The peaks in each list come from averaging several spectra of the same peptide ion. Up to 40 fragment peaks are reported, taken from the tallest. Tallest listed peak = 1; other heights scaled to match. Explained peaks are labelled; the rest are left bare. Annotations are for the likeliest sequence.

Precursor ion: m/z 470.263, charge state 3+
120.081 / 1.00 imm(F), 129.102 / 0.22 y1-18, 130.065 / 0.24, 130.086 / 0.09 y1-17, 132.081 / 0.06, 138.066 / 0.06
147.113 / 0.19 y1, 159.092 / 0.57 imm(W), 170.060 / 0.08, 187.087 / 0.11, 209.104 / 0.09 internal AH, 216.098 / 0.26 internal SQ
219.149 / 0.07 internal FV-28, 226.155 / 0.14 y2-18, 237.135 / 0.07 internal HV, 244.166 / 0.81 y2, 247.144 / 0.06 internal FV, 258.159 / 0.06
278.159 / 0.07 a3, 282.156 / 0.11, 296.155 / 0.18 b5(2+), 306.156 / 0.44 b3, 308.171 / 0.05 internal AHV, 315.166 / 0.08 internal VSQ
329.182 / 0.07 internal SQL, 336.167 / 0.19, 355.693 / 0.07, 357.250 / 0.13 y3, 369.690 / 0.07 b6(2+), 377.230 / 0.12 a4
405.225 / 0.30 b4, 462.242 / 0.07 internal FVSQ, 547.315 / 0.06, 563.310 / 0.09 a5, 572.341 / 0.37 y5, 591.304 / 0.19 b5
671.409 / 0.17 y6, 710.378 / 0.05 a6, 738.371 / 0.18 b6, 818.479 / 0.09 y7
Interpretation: PAHVWFVSQLPK (0.99)
Mods: none | Molecular formula: C69H101N17O15 | Theoretical neutral mass: 1407.7663 Da | Matched intensity: 86% | Protein's organism: Escherichia coli | Order taken from the database: P1-H3, S8-Q9

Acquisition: Source species: Escherichia coli. Fragmentation type: HCD.